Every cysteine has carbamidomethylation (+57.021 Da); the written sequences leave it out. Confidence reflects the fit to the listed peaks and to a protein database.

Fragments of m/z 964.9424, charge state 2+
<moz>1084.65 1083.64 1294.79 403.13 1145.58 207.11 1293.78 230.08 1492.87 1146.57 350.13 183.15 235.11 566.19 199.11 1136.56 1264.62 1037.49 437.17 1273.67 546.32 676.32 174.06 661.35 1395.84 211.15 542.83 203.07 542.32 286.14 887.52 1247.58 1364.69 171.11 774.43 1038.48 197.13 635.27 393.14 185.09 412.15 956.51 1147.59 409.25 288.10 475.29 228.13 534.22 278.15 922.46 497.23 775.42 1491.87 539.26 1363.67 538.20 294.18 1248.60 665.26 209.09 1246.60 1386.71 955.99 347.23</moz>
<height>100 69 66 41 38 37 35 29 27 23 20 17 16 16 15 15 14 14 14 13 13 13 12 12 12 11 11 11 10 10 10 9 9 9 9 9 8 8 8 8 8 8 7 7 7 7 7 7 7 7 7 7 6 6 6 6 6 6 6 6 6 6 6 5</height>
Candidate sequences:
* [Acetyl]-MNDYVQVDFVHNMFK (prob. 0.99)
Modified residues: acetylation on the N-terminus | Precursor mass error: +5.5 ppm | Bonds covered: 11 of 14 | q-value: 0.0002 | Neutral mass: 1927.870 Da | Order not fixed by the main ion series: F9-V10, N12-M13, F14-K15
Matched peaks: b1 (174.06); b2 (288.10); y2 (294.18); b3 (403.13); a4 (538.20); y4 (539.26); b4 (566.19); b5 (665.26); y5 (676.32); y7 (922.46); y8 (1037.49); y9 (1136.56); y10-H2O (1246.60); y10-NH3 (1247.58); y10 (1264.62); y11 (1363.67)

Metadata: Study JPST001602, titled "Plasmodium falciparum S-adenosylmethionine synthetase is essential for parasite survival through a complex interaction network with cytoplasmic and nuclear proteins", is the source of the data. Experimental condition: organism: Plasmodium falciparum; strain: NF54; extract: streptavidin pull-down of biotinylated proteins; method: nanoLC-MS/MS Orbitrap Exploris 480 DDA positive mode. The peptides come from proteins digested with trypsin. Fragmentation | HCD.